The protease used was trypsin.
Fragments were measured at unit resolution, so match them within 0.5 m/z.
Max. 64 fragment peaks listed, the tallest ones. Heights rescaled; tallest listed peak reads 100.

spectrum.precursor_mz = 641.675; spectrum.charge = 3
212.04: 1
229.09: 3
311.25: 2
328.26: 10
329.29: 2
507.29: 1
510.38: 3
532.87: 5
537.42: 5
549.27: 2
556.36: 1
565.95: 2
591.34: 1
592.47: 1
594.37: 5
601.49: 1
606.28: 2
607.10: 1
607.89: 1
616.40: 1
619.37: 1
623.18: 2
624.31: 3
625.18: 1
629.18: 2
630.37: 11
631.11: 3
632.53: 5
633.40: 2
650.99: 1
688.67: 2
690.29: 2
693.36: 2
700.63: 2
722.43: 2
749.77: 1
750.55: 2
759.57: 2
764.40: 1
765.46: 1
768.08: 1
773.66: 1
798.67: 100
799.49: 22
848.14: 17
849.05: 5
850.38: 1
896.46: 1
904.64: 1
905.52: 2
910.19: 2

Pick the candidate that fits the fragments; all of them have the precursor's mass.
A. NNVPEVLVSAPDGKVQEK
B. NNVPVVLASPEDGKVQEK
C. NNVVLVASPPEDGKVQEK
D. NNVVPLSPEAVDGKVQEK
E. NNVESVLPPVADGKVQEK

B
Matched b and y ions: 8 for A, 12 for B, 8 for C, 8 for D and 8 for E.

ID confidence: 99%
Fragment assignments: y5 = 631.11; y11++ = 594.37; y15++ = 798.67; y15+++ = 532.87; y16++ = 848.14; b2 = 229.09; b3 = 328.26; b6 = 623.18; b6-NH3 = 606.28; b6-NH3 isotope = 607.10